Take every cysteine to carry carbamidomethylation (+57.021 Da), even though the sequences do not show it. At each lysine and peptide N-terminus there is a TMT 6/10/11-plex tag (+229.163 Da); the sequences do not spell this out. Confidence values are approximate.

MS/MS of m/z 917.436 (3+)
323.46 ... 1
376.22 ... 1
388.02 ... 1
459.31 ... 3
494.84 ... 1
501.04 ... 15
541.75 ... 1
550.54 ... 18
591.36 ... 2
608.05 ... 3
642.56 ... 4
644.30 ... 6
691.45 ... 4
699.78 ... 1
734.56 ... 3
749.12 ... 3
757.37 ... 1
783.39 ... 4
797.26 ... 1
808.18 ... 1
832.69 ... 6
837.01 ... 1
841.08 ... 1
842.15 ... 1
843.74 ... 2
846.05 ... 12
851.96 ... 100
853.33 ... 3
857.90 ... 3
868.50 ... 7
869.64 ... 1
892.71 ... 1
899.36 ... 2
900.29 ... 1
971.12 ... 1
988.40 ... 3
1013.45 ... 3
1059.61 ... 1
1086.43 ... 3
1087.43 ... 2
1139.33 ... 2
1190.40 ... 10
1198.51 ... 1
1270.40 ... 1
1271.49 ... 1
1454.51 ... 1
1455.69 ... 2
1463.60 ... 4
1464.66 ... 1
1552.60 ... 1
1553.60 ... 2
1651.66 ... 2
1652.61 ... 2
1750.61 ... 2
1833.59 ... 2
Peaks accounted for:
* 591.36 = y3 +SQK
* 459.31 = y7++
* 988.40 = y8 +A
* 1190.40 = y10 +MA
* 1013.45 = b7
* 1463.60 = b11
* 846.05 = b13++ +PM
* 868.50 = b15-H3PO4++
* 1464.66 = b11 iso1
Sequences that fit:
1. GPEEEEIGS(+79.97)PEPMAAPASASQK	0.99
Calculated mass: 2749.2923 Da
Intensity explained: 17%
Bond coverage: 7 of 21

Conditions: The sample was sourced from Homo sapiens. The study examines how short (3 h) amino acid withdrawal remodels the phosphoproteome of cytosolic and nuclear fractions of HEK293T cells. Fractionated samples from fed and starved cells were combined by TMT labelling, enriched for phosphopeptides and split into high-pH fractions. Recorded for this sample: strain: HEK293T; material: cells; extract: phosphopeptide enrichment (Fe-NTA); fraction: 2. Digest: trypsin. Fragmentation: CID; instrument: Orbitrap Fusion Lumos. MS2 resolution: low (0.5 m/z tolerance).